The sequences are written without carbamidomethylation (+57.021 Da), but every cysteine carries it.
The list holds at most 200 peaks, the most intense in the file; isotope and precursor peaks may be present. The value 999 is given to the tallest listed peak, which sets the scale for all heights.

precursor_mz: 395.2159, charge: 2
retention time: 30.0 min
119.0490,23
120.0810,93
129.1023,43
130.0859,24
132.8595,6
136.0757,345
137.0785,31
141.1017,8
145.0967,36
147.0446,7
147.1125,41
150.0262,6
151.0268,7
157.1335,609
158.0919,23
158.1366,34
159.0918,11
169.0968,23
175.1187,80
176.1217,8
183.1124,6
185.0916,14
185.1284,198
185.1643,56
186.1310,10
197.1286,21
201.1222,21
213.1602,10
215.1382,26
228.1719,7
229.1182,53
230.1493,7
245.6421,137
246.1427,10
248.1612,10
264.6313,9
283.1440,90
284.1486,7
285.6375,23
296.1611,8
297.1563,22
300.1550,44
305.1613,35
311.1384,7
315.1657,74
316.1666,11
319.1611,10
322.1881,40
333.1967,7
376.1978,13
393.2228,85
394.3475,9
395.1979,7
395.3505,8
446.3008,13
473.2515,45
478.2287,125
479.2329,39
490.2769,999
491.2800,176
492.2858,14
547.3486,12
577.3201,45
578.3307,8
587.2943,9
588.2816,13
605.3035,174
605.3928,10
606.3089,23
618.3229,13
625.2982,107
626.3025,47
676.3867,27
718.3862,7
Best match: ALDPAFR (confident, 99%)
Theoretical neutral mass: 788.4181 Da | Matched intensity: 67% | Protein: Laminin subunit beta-1 (LAMB1, A0A8C0PGS7) | Position in protein: 320-326 | Observed mass: 788.417 Da | Order not fixed by the main ion series: none
Peaks accounted for:
175.1187: y1
322.1881: y2
393.2228: y3
490.2769: y4
245.6421: y4 2+
605.3035: y5
718.3862: y6
185.1284: b2
300.1550: b3
158.0919: y1-NH3
305.1613: y2-NH3
376.1978: y3-NH3
473.2515: y4-NH3
587.2943: y5-H2O
588.2816: y5-NH3
157.1335: a2
141.1017: internal-PA-CO
169.0968: internal-PA
201.1222: internal-LD-CO
229.1182: internal-LD
316.1666: internal-PAF
120.0810: imm(F)
158.1366: a2 M+1
176.1217: y1 M+1
186.1310: b2 M+1
246.1427: y4 2+ M+1
491.2800: y4 M+1
492.2858: y4 M+2
606.3089: y5 M+1

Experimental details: Organism(s): Canis lupus familiaris. The sample: strain: MDCK; material: small extracellular vesicles (100,000 g pellet) from conditioned medium; medium: culture medium without fetal bovine serum. Digestion: trypsin. Mass spectrometer used: Q Exactive.